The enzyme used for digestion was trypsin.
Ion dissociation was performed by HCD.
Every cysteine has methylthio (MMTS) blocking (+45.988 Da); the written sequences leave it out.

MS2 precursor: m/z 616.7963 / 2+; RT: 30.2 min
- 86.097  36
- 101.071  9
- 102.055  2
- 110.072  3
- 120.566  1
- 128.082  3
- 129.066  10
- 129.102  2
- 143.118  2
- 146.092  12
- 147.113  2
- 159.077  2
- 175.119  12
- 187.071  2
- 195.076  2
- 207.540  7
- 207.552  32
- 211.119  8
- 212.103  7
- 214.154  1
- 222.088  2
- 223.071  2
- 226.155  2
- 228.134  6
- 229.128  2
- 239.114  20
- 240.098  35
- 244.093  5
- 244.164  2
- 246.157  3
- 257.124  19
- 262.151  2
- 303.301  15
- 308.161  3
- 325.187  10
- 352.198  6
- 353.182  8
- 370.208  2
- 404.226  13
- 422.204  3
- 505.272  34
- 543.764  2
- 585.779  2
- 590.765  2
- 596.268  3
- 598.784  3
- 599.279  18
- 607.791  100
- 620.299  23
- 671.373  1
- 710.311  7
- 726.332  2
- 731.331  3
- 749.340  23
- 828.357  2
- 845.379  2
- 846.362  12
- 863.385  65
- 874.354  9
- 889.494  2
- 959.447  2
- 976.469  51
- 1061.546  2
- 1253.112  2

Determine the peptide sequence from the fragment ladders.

The neutral mass is 1231.578 Da for the 2+ precursor at m/z 616.7963.

Reading the y ions from the C-terminus, with water plus a proton (19.018) as the start:
y1 175.119: +156.101 = R
y2 246.157: +71.038 = A
y4 404.226: +158.069 = possibly A + S, or G + T
y5 505.272: +101.046 = T
y6 620.299: +115.027 = D
y7 749.340: +129.041 = E
y8 863.385: +114.045 = N
y9 976.469: +113.084 = L/I
The last y ion falls 256.12 short of MH+, which corresponds to maybe Q + Q

b ladder from the N-terminus, baseline proton = 1.007:
b2 257.124: +256.117 = maybe Q + Q
b3 370.208: +113.084 = L/I

Reading, N- to C-terminus: [gap 256.117]LNEDT[gap 158.069]AR (unresolved stretches are given as masses). I and L are not distinguished.

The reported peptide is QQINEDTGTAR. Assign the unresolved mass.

256.117: QQ, 256.117 by calculation
158.069: GT, 158.069 by calculation
Its calculated mass is 1231.579 Da, and the precursor gives 1231.578.

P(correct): 0.99
Peak assignments:
ion	m/z
parent-H2O^2+	607.79
y8	863.39
y9	976.47
immonium L/I	86.10
b2-NH3	240.10
y5	505.27
y6	620.30
y7	749.34
b2-H2O	239.11
b2	257.12
y4	404.23
y8-NH3	846.36
y1	175.12
a1	101.07
b3-NH3	353.18
b6-H2O	710.31
b3-H2O	352.20
int(IN)	228.13
int(NE)	244.09
b5-NH3	596.27
y7-H2O	731.33
y2	246.16
b3	370.21
int(TG)	159.08
y10-H2O^2+	543.76
y9-NH3	959.45
y8-H2O	845.38
a2	229.13
immonium E	102.06